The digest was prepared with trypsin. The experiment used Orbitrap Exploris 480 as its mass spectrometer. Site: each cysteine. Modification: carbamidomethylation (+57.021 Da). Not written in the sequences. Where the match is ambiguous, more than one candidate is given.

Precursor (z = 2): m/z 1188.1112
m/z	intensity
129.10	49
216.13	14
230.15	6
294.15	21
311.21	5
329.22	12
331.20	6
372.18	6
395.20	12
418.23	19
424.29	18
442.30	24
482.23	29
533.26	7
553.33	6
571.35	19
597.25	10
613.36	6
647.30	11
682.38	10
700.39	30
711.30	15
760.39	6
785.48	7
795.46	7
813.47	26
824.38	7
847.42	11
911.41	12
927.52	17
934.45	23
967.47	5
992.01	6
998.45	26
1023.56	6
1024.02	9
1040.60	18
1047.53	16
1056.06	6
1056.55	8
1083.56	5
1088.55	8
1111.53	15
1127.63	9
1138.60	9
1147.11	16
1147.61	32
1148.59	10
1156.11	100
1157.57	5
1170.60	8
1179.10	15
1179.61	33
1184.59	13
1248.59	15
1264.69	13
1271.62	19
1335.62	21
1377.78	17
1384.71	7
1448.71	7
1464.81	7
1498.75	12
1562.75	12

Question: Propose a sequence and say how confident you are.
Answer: LSKLEEINLSHLSSLNDSTM[Oxidation]K
Confidence: very strong, 99%

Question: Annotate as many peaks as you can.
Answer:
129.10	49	y1-H2O
216.13	14	int(SK)
230.15	6	y2-CH4SO
294.15	21	y2
311.21	5	b3-H2O
329.22	12	b3
331.20	6	y3-CH4SO
372.18	6	int(LEE)
395.20	12	y3
418.23	19	y4-CH4SO
424.29	18	b4-H2O
442.30	24	b4
482.23	29	y4
533.26	7	y5-CH4SO
553.33	6	b5-H2O
571.35	19	b5
597.25	10	y5
613.36	6	?
647.30	11	y6-CH4SO
682.38	10	b6-H2O
700.39	30	b6
711.30	15	y6
760.39	6	y7-CH4SO
785.48	7	a7
795.46	7	b7-H2O
813.47	26	b7
824.38	7	y7
847.42	11	y8-CH4SO
911.41	12	y8
927.52	17	b8
934.45	23	y9-CH4SO
967.47	5	y17++
992.01	6	?
998.45	26	y9
1023.56	6	b9-NH3
1024.02	9	?
1040.60	18	b9
1047.53	16	y10-CH4SO
1056.06	6	?
1056.55	8	?
1083.56	5	?
1088.55	8	?
1111.53	15	y10
1127.63	9	b10
1138.60	9	?
1147.11	16	?
1147.61	32	?
1148.59	10	?
1156.11	100	precursor-CH4SO++
1157.57	5	?
1170.60	8	?
1179.10	15	precursor-H2O++
1179.61	33	precursor-NH3++
1184.59	13	y11-CH4SO
1248.59	15	y11
1264.69	13	b11
1271.62	19	y12-CH4SO
1335.62	21	y12
1377.78	17	b12
1384.71	7	y13-CH4SO
1448.71	7	y13
1464.81	7	b13
1498.75	12	y14-CH4SO
1562.75	12	y14

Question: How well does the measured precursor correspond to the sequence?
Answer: Calculated m/z 1188.1098 implies an error of +1.2 ppm.

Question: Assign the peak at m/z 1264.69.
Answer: Ion: b11. m/z: 1264.69. Corresponds to the first 11 residues (LSKLEEINLSH), charge 1+.

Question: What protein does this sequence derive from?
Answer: Protein DIA2 (DIA2, Q08496), residues 616 to 636.